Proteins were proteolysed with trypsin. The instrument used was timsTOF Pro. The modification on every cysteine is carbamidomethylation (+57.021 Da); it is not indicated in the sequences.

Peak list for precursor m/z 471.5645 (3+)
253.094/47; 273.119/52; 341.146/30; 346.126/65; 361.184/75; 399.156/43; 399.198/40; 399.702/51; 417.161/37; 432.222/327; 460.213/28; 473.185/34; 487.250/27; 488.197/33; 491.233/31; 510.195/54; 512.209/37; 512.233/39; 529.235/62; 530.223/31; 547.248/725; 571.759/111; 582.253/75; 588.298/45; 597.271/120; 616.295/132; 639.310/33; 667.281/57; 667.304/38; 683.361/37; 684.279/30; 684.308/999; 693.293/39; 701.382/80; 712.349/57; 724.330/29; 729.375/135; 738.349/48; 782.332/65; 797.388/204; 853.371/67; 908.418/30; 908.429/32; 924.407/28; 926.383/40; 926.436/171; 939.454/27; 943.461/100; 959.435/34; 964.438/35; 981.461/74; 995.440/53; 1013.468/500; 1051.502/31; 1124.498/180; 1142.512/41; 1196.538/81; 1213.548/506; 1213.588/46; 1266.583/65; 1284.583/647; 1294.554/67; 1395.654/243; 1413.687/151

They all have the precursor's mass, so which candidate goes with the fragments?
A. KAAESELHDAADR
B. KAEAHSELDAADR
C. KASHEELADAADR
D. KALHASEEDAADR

The answer is A, KAAESELHDAADR.

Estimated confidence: firm, 99%
Peak annotations: 253.09 = internal HD | 273.12 = y2-NH3 | 346.13 = internal ESE | 361.18 = y3 | 399.20 = y7^2+ | 417.16 = internal AESE | 432.22 = y4 | 487.25 = b5 | 491.23 = b9^2+ | 529.24 = y5-H2O | 530.22 = y5-NH3 | 547.25 = y5 | 571.76 = y10^2+ | 588.30 = a6 | 616.30 = b6 | 667.28 = y6-NH3 | 684.31 = y6 | 701.38 = a7 | 712.35 = b7-NH3 | 729.38 = b7 | 797.39 = y7 | 908.42 = y8-H2O | 926.44 = y8 | 964.44 = b9-NH3 | 981.46 = b9 | 1013.47 = y9 | 1124.50 = y10-H2O | 1142.51 = y10 | 1213.55 = y11 | 1266.58 = y12-H2O | 1284.58 = y12